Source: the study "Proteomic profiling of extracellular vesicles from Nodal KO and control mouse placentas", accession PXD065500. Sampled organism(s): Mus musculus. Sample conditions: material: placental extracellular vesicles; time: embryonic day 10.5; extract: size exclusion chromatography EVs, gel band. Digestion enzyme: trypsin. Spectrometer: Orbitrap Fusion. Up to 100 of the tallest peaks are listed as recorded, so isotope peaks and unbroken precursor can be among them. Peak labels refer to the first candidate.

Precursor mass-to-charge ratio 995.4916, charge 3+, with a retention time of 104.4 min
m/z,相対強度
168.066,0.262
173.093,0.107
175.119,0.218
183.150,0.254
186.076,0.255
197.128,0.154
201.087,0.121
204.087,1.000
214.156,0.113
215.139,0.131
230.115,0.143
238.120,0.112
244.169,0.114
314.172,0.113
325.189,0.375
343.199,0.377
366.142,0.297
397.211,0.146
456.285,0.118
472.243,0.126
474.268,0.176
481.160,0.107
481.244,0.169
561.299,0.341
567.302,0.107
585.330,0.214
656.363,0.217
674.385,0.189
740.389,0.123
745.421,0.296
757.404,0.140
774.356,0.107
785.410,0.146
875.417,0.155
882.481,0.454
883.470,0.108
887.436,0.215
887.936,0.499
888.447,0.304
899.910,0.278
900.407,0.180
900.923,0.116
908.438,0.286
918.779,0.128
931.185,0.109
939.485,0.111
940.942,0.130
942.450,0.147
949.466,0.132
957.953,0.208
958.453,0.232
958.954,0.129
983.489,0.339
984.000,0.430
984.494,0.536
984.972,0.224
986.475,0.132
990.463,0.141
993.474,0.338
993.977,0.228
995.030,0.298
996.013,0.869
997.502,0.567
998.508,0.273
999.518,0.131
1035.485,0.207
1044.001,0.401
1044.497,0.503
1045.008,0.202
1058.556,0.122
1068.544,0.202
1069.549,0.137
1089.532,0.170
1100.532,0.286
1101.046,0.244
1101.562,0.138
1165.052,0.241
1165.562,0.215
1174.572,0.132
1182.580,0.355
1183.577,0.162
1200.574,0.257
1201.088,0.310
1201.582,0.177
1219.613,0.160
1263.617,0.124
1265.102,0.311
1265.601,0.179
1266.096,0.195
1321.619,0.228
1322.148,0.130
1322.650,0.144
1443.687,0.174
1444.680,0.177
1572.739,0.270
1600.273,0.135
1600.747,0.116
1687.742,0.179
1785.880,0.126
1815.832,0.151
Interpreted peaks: 175.119 -> y1 | 474.268 -> y4 | 561.299 -> y5 | 674.385 -> y6 | 745.421 -> y7 | 882.481 -> y8 | 997.502 -> y9 | 1068.544 -> y10 | 1182.580 -> y11 | 1443.687 -> y13 | 1572.739 -> y14 | 1687.742 -> y15 | 1815.832 -> y16 | 957.953 -> y17++ | 993.474 -> y18++ | 1044.001 -> y19++ | 1100.532 -> y20++ | 1165.052 -> y21++ | 1200.574 -> y22++ | 1265.102 -> y23++ | 1321.619 -> y24++ | 215.139 -> b2 | 343.199 -> b3 | 456.285 -> b4 | 585.330 -> b5 | 656.363 -> b6 | 785.410 -> b7 | 899.910 -> y16-NH3++ | 984.972 -> y18-NH3++ | 1035.485 -> y19-NH3++ | 197.128 -> b2-H2O | 325.189 -> b3-H2O | 1785.880 -> b16-NH3 | 757.404 -> a7 | 173.093 -> int(TA) | 201.087 -> int(EA) | 230.115 -> int(TQ) | 314.172 -> int(LEA) | 472.243 -> int(TQLE) | 883.470 -> y8 13C | 900.407 -> y16-NH3++ 13C | 900.923 -> y16-NH3++ 13C2 | 958.453 -> y17++ 13C | 958.954 -> y17++ 13C2 | 993.977 -> y18++ 13C | 998.508 -> y9 13C | 999.518 -> y9 13C2 | 1044.497 -> y19++ 13C | 1045.008 -> y19++ 13C2 | 1069.549 -> y10 13C | 1101.046 -> y20++ 13C | 1101.562 -> y20++ 13C2 | 1165.562 -> y21++ 13C | 1183.577 -> y11 13C | 1201.088 -> y22++ 13C | 1201.582 -> y22++ 13C2 | 1265.601 -> y23++ 13C | 1266.096 -> y23++ 13C2 | 1444.680 -> y13 13C
What it could be: {"LTQLEAELTAVQDENFNAN[+0.9840]HALSGLER": "98%"}
Modifications: deamidation on N19; Formula: C127H202N36O47; Error: +0.2 ppm; Share of listed intensity explained: 59%; Backbone bonds with an ion: 22 of 26; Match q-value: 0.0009; Protein: Laminin subunit beta-2 (Lamb2, Q61292); Neutral mass: 2983.453 Da; Stretches of unproven order: L1-T2, N15-F16, G24-E26